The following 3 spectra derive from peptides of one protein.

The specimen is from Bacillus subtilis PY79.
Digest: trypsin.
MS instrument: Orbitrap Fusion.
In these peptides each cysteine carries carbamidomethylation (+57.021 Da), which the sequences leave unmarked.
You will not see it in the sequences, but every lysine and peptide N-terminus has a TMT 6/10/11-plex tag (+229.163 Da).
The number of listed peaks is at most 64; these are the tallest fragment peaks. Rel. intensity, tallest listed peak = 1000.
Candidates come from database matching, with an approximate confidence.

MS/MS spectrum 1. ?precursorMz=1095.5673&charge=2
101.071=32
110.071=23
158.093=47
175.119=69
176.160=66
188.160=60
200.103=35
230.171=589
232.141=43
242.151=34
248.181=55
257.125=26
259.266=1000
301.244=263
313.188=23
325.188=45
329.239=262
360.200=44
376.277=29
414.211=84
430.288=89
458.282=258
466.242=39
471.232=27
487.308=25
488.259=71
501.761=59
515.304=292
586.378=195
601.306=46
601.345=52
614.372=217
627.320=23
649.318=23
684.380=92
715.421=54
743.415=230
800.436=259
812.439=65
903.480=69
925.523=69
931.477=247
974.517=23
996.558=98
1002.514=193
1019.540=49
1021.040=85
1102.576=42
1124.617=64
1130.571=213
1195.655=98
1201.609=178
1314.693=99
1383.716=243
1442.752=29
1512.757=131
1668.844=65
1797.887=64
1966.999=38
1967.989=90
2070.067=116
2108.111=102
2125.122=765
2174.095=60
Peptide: VEGVEGMAQALQM(+15.99)IQQGR, almost certain
Identified fragments:
imm(Q)	101.071
y1-NH3	158.093
y1	175.119
intact tag	230.171
y2	232.141
a1	301.244
internal QAL	313.188
b1	329.239
y3	360.200
a2	430.288
b2	458.282
y4-NH3	471.232
a3	487.308
y4	488.259
b3	515.304
a4	586.378
y5	601.345
b4	614.372
y6-CH4SO	684.380
a5	715.421
b5	743.415
b6	800.436
y7-CH4SO	812.439
a7	903.480
y8-CH4SO	925.523
b7	931.477
a8	974.517
y9-CH4SO	996.558
b8	1002.514
a9	1102.576
y10-CH4SO	1124.617
b9	1130.571
y11-CH4SO	1195.655
b10	1201.609
b11	1314.693
y13-CH4SO	1383.716
b12	1442.752
y14-CH4SO	1512.757
y16-CH4SO	1668.844
y17-CH4SO	1797.887

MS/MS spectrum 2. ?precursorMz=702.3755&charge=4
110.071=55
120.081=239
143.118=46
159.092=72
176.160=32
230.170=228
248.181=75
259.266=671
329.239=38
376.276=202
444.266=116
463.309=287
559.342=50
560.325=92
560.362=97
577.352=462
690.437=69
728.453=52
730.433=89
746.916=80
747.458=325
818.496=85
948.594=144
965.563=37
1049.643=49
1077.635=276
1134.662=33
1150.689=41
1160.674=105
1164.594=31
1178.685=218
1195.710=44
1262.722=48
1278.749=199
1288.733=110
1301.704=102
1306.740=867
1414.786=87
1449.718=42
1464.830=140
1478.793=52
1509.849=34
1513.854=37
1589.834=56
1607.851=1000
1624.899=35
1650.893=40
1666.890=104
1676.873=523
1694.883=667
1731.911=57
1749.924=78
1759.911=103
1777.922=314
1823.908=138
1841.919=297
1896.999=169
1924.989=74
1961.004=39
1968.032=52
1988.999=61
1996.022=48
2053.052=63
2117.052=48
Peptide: VDFKETQWDSM(+15.99)FAGLNSK, almost certain
Identified fragments:
imm(F)	120.081
imm(W)	159.092
intact tag	230.170
b1	329.239
y1	376.276
b2	444.266
y2	463.309
y3-H2O	559.342
y3-NH3	560.325
y3	577.352
y4	690.437
y5-NH3	730.433
b8++	746.916
y5	747.458
y6	818.496
b4	948.594
y7	965.563
a5	1049.643
b5	1077.635
a6	1150.689
b6-H2O	1160.674
b6	1178.685
a7	1278.749
b7-H2O	1288.733
b7	1306.740
b9-H2O	1589.834
b9	1607.851
a10	1666.890
b10-H2O	1676.873
b10	1694.883
b11-CH4SO	1777.922
b11-H2O	1823.908
b11	1841.919
b12-CH4SO	1924.989
a12	1961.004
b12	1988.999
b13-CH4SO	1996.022
b14-CH4SO	2053.052
b14	2117.052

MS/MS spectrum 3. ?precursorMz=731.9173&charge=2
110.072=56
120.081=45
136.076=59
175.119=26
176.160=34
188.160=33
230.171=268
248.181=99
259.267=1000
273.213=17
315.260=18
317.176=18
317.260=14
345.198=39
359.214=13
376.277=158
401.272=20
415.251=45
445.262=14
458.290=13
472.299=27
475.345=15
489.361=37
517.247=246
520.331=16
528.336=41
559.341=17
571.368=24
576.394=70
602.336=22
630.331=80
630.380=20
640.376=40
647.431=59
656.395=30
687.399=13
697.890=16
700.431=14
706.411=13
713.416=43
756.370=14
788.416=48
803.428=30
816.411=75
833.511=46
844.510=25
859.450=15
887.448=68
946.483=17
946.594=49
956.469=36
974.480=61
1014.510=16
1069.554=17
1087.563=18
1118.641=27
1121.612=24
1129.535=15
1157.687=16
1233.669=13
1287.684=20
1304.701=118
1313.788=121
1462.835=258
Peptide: DGDLWASIK, almost certain
Identified fragments:
intact tag	230.171
b1	345.198
y1	376.277
y2	489.361
b3	517.247
y3	576.394
a4	602.336
b4	630.331
y4	647.431
a5	788.416
b5	816.411
y5	833.511
a6	859.450
b6	887.448
a7	946.483
y6	946.594
b7-H2O	956.469
b7	974.480
b8-H2O	1069.554
b8	1087.563
y8	1118.641
parent	1462.835

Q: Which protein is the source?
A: L-cystine-binding protein TcyA (tcyA, P42199).

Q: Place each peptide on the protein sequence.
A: DGDLWASIK (34-42), VDFKETQWDSMFAGLNSK (87-104), VEGVEGMAQALQMIQQGR (174-191).

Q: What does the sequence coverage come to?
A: 17% of the sequence (45 out of 268 residues).